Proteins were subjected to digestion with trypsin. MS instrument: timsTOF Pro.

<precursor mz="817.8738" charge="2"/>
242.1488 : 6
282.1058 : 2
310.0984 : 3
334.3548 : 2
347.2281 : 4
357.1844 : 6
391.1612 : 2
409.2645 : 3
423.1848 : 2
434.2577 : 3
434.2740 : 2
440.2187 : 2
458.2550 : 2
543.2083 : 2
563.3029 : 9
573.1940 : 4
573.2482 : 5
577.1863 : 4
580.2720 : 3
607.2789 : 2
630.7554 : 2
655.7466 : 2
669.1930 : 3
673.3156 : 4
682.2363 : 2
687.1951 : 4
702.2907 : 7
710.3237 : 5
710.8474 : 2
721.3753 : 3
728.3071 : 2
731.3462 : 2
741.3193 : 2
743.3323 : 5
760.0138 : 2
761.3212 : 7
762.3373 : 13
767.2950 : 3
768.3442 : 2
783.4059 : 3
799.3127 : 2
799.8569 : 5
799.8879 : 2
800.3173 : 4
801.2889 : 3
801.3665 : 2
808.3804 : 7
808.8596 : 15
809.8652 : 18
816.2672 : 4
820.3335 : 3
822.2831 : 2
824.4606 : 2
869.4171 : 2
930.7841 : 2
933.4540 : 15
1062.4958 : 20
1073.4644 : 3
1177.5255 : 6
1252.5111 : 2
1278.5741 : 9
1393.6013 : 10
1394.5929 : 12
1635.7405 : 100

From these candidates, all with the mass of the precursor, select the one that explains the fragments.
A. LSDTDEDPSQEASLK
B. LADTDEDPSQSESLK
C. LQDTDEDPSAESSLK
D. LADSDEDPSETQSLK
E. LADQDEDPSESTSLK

Best fit: C
Matching the b and y ions to the spectrum gives 2 for A, 3 for B, 13 for C, 2 for D and 2 for E.

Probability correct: 99%
Labelled peaks: {"347.2281": "y3", "434.2577": "y4", "563.3029": "y5", "721.3753": "y7", "933.4540": "y9", "1062.4958": "y10", "1177.5255": "y11", "1278.5741": "y12", "1393.6013": "y13", "761.3212": "y14²⁺", "242.1488": "b2", "573.2482": "b5", "702.2907": "b6", "440.2187": "b4-H2O", "799.3127": "b7-H2O", "808.8596": "p-H2O²⁺", "1394.5929": "y13+i"}